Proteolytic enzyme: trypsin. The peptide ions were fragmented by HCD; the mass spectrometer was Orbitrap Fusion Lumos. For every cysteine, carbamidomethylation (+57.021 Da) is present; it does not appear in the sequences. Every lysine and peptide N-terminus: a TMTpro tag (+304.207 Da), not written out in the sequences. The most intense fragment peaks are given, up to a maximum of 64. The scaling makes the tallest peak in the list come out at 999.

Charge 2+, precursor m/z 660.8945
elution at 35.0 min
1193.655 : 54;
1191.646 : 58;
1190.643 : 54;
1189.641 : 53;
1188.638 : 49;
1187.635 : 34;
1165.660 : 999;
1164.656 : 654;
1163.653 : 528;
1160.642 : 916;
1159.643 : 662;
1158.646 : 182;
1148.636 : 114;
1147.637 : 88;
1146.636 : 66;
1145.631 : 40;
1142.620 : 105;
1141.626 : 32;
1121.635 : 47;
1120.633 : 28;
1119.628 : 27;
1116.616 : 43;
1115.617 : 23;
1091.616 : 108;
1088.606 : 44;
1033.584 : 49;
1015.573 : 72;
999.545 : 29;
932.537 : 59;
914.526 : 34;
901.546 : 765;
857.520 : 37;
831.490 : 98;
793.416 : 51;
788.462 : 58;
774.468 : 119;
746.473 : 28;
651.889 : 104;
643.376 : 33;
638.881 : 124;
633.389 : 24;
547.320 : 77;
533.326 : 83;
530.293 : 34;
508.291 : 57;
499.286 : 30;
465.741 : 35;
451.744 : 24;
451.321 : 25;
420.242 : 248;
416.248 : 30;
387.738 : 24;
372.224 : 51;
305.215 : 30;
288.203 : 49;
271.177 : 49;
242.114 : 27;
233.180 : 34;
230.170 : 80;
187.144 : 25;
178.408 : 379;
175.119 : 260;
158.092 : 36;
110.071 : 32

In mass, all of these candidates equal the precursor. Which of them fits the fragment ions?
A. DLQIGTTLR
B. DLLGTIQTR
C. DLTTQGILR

The answer is DLQIGTTLR, option A. Matched b and y ions: 11 for A, 5 for B and 7 for C.

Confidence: secure
Assigned peaks: 158.092: y1-NH3 | 175.119: y1 | 271.177: y2-NH3 | 288.203: y2 | 305.215: cleaved tag | 372.224: y3-NH3 | 420.242: b1 | 530.293: y5-NH3 | 533.326: b2 | 547.320: y5 | 633.389: a3 | 643.376: b3-H2O | 651.889: parent-H2O++ | 746.473: a4 | 774.468: b4 | 788.462: y7 | 831.490: b5 | 901.546: y8 | 914.526: b6-H2O | 932.537: b6 | 1015.573: b7-H2O | 1033.584: b7